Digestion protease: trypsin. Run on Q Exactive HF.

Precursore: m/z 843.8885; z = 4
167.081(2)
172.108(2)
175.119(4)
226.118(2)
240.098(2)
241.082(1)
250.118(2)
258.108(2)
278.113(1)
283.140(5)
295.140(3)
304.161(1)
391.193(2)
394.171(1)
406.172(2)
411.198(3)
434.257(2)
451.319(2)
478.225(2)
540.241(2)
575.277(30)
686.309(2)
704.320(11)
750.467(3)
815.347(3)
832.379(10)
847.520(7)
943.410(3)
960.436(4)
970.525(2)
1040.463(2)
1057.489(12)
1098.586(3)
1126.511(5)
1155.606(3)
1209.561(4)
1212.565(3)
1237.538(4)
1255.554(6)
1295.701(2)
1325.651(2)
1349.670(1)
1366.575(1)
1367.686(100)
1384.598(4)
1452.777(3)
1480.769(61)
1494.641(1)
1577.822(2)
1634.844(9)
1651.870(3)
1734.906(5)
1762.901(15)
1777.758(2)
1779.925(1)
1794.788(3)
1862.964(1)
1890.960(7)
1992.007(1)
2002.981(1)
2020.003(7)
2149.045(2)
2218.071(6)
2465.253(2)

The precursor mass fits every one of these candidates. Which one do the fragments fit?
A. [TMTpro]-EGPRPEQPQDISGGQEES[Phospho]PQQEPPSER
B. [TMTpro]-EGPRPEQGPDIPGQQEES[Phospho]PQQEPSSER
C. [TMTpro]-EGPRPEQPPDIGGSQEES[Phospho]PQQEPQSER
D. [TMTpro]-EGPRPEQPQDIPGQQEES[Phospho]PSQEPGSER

It's B: [TMTpro]-EGPRPEQGPDIPGQQEES[Phospho]PQQEPSSER. How many b and y ions does each candidate match? 6 for A, 21 for B, 8 for C and 6 for D.

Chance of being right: 0.99
Peak labels:
m/z 175.119: y1
m/z 226.118: internal PQ
m/z 240.098: internal EQ-H2O
m/z 258.108: internal EQ
m/z 283.140: internal QGP
m/z 304.161: y2
m/z 391.193: y3
m/z 411.198: internal PGQQ
m/z 434.257: b1
m/z 478.225: y4
m/z 540.241: internal PGQQE
m/z 575.277: y5
m/z 686.309: y6-H2O
m/z 704.320: y6
m/z 815.347: y7-NH3
m/z 832.379: y7
m/z 943.410: y8-NH3
m/z 960.436: y8
m/z 970.525: b6
m/z 1040.463: y9-NH3
m/z 1057.489: y9
m/z 1098.586: b7
m/z 1126.511: y10-H3PO4
m/z 1155.606: b8
m/z 1255.554: y11-H3PO4
m/z 1349.670: b10-H2O
m/z 1367.686: b10
m/z 1384.598: y12-H3PO4
m/z 1452.777: a11
m/z 1480.769: b11
m/z 1577.822: b12
m/z 1634.844: b13
m/z 1734.906: a14
m/z 1762.901: b14
m/z 1794.788: y16-H3PO4
m/z 1862.964: a15
m/z 1890.960: b15
m/z 1992.007: a16
m/z 2002.981: b16-NH3
m/z 2020.003: b16
m/z 2149.045: b17
m/z 2218.071: b18-H3PO4